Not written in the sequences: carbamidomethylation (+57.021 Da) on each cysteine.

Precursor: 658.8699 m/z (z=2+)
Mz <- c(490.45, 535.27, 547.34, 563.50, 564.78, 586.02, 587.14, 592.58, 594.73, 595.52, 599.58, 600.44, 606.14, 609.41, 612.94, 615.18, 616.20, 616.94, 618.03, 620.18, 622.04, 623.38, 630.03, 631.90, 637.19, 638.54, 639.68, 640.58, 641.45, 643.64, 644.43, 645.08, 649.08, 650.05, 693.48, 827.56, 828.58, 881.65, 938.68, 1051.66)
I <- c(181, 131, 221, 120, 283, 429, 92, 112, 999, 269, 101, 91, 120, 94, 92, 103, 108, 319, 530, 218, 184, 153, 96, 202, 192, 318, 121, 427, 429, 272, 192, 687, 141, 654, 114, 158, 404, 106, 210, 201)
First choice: unknown
Precursor neutral mass: 1315.725 Da

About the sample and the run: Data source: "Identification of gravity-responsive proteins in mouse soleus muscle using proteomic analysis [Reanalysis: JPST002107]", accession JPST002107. This sample is of Mus musculus origin. The protease used was trypsin. Mass spectrometer: LTQ Orbitrap Elite. Expect fragment mass errors of up to 0.5 m/z.